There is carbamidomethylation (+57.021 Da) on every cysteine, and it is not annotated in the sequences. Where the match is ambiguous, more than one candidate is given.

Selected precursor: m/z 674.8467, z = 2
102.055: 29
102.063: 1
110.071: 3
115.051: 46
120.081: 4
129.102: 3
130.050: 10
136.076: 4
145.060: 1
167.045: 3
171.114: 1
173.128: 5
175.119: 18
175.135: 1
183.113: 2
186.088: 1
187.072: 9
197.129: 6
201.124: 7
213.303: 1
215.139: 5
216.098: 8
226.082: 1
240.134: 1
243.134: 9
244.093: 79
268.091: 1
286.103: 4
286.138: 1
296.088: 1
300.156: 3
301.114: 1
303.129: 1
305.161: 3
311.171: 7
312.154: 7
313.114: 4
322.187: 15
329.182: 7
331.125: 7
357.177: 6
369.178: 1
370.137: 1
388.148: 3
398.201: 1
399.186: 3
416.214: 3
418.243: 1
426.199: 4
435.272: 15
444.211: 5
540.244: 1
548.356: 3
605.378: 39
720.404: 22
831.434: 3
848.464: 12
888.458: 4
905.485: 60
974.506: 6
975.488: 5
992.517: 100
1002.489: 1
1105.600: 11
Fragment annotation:
  102.06 imm E
  115.05 b2
  120.08 imm F
  145.06 internal SG
  171.11 internal GL
  173.13 internal LS-CO
  175.12 y1
  183.11 internal LS-H2O
  186.09 internal GQ
  187.07 internal GE
  201.12 internal LS
  215.14 internal EL-CO
  216.10 a3
  226.08 b3-H2O
  243.13 internal EL
  244.09 b3
  286.14 internal DGL
  300.16 internal GEL
  301.11 internal GQD
  305.16 y2-NH3
  322.19 y2
  329.18 a4
  357.18 b4
  388.15 internal SGQD
  416.21 a5
  418.24 y3-NH3
  426.20 b5-H2O
  435.27 y3
  444.21 b5
  548.36 y4
  605.38 y5
  720.40 y6
  831.43 y7-NH3
  848.46 y7
  888.46 y8-NH3
  905.49 y8
  974.51 y9-H2O
  975.49 y9-NH3
  992.52 y9
  1105.60 y10
Top candidate: GGELSGQDGLLFR
Confidence in the match: 99%
PTMs: none
Formula: C58H93N17O20
Monoisotopic mass: 1347.6783 Da
Error: +0.4 ppm
Share of listed intensity explained: 88%
Bond coverage: 11 of 12
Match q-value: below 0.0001

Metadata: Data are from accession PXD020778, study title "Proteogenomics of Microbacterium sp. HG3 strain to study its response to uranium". The sample under study is from Microbacterium sp. Enzyme: trypsin. Acquired on Q Exactive HF.